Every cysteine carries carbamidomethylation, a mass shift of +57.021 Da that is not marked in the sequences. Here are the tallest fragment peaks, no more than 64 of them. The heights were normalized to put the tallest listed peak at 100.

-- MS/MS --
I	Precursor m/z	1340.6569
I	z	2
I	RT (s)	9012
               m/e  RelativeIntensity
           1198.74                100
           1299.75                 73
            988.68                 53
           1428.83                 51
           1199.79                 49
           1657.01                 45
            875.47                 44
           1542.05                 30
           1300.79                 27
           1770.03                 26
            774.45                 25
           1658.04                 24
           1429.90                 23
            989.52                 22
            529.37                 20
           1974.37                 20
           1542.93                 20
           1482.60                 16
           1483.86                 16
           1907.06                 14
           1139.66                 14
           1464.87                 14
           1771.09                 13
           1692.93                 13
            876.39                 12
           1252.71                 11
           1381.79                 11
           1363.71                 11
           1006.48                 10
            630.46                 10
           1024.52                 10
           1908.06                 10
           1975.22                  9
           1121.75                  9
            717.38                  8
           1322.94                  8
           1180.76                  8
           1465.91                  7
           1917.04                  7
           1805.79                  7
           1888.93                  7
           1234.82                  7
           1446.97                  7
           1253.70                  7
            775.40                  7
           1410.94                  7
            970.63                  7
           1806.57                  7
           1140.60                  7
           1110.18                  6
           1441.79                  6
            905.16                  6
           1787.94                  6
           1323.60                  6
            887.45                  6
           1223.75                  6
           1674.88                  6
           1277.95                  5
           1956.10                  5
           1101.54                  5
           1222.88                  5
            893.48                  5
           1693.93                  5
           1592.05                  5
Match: SFLDEN[Deamidated]GFLDIETPILTGSTPEGAR
Est. probability: 85%
PTMs: deamidation on N6
Chemical formula: C118H182N28O43
Calculated mass: 2679.2916 Da
Precursor mass error: +2.9 ppm
Explained intensity: 86%
Bonds covered: 15 of 24
Taxon: Bacillus subtilis
Stretches of unproven order: S1-F2, L3-G7, P21-R25
Marked peaks:
y(5)+ 529.37
y(6)+ 630.46
y(7)+ 717.38
y(8)+ 774.45
y(9)+ 875.47
y(10)+ 988.68
y(11)+ 1101.54
y(12)+ 1198.74
y(13)+ 1299.75
y(14)+ 1428.83
y(15)+ 1542.05
y(16)+ 1657.01
y(17)+ 1770.03
y(18)+ 1917.04
y(23)++ 1223.75
b(9)+ 1024.52
b(10)+ 1139.66
b(11)+ 1252.71
b(12)+ 1381.79
b(15)+ 1692.93
b(17)+ 1907.06
y(10)-H2O+ 970.63
y(12)-H2O+ 1180.76
y(14)-H2O+ 1410.94
y(19)-H2O+ 1956.10
b(8)-H2O+ 893.48
b(9)-H2O+ 1006.48
b(12)-H2O+ 1363.71
b(13)-H2O+ 1464.87
b(15)-H2O+ 1674.88
b(16)-H2O+ 1787.94
b(17)-H2O+ 1888.93
y(8)+ 13C 775.40
y(9)+ 13C 876.39
y(10)+ 13C 989.52
b(10)+ 13C 1140.60
y(12)+ 13C 1199.79
b(11)+ 13C 1253.70
y(13)+ 13C 1300.79
y(14)+ 13C 1429.90
b(13)-H2O+ 13C 1465.91
y(15)+ 13C 1542.93
y(16)+ 13C 1658.04
b(15)+ 13C 1693.93
y(17)+ 13C 1771.09
b(17)+ 13C 1908.06

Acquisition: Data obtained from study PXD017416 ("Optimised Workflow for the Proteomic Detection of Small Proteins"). Origin (species): Bacillus subtilis subsp. subtilis str. 168. Conditions of this sample: strain: 168 trp+; material: cells; extract: trypsin digest; method: LTQ Orbitrap Elite, CID. Digestion protease: trypsin. Frag. method: CID. Expect fragment mass errors of up to 0.5 m/z.